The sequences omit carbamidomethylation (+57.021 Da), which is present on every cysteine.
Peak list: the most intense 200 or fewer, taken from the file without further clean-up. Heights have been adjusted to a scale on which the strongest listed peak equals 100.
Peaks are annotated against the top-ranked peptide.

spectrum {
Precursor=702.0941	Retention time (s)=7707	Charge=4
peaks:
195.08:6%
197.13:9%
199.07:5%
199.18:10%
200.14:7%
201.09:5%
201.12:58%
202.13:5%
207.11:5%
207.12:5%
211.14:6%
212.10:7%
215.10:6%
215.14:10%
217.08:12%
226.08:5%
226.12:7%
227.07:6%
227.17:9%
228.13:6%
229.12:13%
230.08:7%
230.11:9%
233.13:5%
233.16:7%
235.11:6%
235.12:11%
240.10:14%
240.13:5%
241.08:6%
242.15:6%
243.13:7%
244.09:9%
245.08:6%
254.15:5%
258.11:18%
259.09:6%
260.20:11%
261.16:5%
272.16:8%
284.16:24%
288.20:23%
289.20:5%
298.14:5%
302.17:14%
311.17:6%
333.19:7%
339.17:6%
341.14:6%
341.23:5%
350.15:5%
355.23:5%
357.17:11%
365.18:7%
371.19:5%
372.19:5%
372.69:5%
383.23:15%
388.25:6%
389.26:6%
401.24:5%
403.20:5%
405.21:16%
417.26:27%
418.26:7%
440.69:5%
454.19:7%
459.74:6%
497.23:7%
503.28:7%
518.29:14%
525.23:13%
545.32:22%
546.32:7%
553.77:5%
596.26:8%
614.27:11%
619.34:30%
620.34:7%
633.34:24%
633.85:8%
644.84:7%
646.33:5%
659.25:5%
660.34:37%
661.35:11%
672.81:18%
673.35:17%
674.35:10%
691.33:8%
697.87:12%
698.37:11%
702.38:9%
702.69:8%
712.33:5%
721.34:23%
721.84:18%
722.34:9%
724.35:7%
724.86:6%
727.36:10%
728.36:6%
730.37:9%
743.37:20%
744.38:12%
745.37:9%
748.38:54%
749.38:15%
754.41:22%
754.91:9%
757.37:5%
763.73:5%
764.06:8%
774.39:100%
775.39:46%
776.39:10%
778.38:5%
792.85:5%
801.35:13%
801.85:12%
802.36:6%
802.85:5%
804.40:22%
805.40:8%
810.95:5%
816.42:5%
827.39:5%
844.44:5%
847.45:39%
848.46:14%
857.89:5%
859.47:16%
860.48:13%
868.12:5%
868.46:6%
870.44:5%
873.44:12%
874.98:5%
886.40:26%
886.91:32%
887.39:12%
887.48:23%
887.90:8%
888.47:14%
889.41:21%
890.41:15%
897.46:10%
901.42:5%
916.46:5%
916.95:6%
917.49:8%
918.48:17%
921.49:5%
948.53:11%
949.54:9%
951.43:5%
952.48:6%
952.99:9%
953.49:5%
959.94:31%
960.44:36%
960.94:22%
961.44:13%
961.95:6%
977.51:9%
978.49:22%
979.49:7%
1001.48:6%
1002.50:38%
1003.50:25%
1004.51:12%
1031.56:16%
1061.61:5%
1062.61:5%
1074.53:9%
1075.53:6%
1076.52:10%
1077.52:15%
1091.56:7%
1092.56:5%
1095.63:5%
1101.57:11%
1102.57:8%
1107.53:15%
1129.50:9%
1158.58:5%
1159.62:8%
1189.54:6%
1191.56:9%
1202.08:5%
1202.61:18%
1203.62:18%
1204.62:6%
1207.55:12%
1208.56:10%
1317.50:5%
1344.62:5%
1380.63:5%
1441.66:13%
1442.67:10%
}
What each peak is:
260.20 y2
357.17 internal IQD
388.25 y3
389.26 a3
417.26 b3
418.26 b3 isotope
503.28 y4
545.32 b4
546.32 b4 isotope
660.34 b5
661.35 b5 isotope
672.81 y11++
712.33 y12-H2O++
721.34 y12++
721.84 y12++ isotope
722.34 y12++ 2nd isotope
774.39 b6
775.39 b6 isotope
776.39 b6 2nd isotope
792.85 y13-NH3++
801.35 y13++
801.85 y13++ isotope
802.36 y13++ 2nd isotope
802.85 y13++ 3rd isotope
857.89 y14++
859.47 a7
860.48 a7 isotope
870.44 b7-NH3
886.40 y15++
886.91 y15++ isotope
887.48 b7
888.47 b7 isotope
951.43 y16-NH3++
959.94 y16++
960.44 y16++ isotope
960.94 y16++ 2nd isotope
961.44 y16++ 3rd isotope
1074.53 b9-NH3
1075.53 b9-NH3 isotope
1076.52 y9
1091.56 b9
1092.56 b9 isotope
1189.54 y10-H2O
1207.55 y10
1208.56 y10 isotope
1344.62 y11
1441.66 y12
1442.67 y12 isotope
Best candidate: RFIQDNIFGICPHMTDDNKDQLK
Match probability: 99%
Chemical formula: C121H189N35O38S2
Theoretical neutral mass: 2804.3374 Da
Backbone bonds with an ion: 15 of 22
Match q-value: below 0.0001
Measured neutral mass: 2804.347 Da
Residues the ladder does not order: R1-I3, T15-K19, L22-K23

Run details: The analysed material came from Sparus aurata. The protease used was trypsin. MS/MS acquired on Q Exactive.